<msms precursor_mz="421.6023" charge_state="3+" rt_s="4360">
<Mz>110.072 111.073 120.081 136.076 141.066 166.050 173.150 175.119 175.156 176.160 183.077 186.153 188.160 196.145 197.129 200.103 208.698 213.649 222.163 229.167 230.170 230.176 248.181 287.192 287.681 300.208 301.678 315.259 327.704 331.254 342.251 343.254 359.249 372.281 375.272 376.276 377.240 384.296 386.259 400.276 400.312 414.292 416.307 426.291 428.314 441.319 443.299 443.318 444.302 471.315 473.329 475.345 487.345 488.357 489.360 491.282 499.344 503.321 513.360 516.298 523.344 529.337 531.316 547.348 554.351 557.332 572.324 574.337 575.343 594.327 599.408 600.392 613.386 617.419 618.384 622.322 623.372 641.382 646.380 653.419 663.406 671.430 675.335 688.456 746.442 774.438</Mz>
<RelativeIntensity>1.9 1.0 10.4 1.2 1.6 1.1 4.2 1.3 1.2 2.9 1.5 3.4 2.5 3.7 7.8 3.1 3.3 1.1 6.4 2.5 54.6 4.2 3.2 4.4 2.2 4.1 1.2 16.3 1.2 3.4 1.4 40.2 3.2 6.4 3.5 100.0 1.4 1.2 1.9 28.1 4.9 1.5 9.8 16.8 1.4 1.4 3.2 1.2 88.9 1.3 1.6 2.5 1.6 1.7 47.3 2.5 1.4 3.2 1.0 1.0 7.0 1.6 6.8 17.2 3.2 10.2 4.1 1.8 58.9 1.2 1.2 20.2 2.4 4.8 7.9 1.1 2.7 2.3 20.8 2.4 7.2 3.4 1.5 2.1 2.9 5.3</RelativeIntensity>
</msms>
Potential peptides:
  [TMT6plex]-LTMAQLK[TMT6plex] (prob. 99%)
Modified residues: a TMT 6/10/11-plex tag on the N-terminus and a TMT 6/10/11-plex tag on K7
Elemental formula: C51[13C]8H105N11[15N]2O14S
Precursor error: +1.3 ppm
Matched intensity: 72%
Bond coverage: 6 of 6
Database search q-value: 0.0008
From protein: Signal recognition particle subunit SRP72 (SRP72, O76094)
Residues: 377-383
Species: Homo sapiens
Peak assignments: 200.103 is internal AQ, 230.170 is intact tag, 315.259 is a1, 343.254 is b1, 359.249 is y1-NH3, 376.276 is y1, 416.307 is a2, 426.291 is b2-H2O, 444.302 is b2, 489.360 is y2, 547.348 is a3, 557.332 is b3-H2O, 575.343 is b3, 599.408 is y3-H2O, 600.392 is y3-NH3, 617.419 is y3, 618.384 is a4, 646.380 is b4, 671.430 is y4-NH3, 688.456 is y4, 746.442 is a5, 774.438 is b5

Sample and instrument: This sample is of Homo sapiens origin. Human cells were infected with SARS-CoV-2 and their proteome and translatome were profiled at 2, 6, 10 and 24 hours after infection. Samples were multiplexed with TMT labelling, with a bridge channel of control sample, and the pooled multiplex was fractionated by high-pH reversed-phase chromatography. Experimental condition: run type: fraction series; material: cells; fraction: 7. Protease used: trypsin. Which instrument and fragmentation? Q Exactive HF and HCD.